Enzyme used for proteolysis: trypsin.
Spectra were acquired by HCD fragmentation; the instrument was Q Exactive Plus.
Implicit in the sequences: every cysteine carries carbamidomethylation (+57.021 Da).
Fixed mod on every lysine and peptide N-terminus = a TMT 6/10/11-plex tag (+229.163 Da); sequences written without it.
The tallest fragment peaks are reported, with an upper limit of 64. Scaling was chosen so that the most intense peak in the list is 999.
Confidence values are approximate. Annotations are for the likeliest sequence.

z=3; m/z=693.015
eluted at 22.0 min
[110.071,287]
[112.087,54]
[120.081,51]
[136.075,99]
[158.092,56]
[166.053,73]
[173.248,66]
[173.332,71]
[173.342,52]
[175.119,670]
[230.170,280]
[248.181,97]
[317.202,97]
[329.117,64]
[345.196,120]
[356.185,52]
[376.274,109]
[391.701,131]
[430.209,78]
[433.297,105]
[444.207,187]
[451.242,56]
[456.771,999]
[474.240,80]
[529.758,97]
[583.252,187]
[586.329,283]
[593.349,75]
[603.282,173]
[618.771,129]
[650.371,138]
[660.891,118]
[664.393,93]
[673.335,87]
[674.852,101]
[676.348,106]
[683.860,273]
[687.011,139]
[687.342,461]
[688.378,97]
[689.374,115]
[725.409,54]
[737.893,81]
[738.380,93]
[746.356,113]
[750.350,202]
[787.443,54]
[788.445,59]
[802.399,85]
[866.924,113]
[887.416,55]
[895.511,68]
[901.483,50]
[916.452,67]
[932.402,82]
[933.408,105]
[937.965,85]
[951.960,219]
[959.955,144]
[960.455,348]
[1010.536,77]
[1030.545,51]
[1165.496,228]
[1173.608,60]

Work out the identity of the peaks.
110.071 immonium H, 112.087 immonium R-NH3, 120.081 immonium F, 136.075 immonium Y, 158.092 y1-NH3, 175.119 y1, 230.170 whole tag, 317.202 a1, 345.196 b1, 444.207 b5(2+), 456.771 y9(2+), 474.240 b2, 583.252 b7(2+), 586.329 y6, 603.282 b3, 618.771 b8(2+), 687.011 p-H2O(3+), 687.342 p-NH3(3+), 725.409 y7-NH3, 746.356 b10(2+), 750.350 b4, 802.399 y14(2+), 887.416 b5, 895.511 y9-NH3, 951.960 b15(2+), 1010.536 y10-NH3, 1165.496 b7, 1173.608 y11-NH3

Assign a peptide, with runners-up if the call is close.
DEEFHYDAVRPGSVAR, probability 0.99

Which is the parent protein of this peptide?
Xanthine dehydrogenase family protein molybdopterin-binding subunit (E8L03_08220, A0ABX6NE80), residues 411 to 426; it is shared, with other genes numbering 1.

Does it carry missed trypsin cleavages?
There are none.

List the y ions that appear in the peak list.
y1, y6, y9 and y14.

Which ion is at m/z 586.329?
The peak at m/z 586.329 belongs to y6, i.e. the last 6 residues (PGSVAR), charge 1+.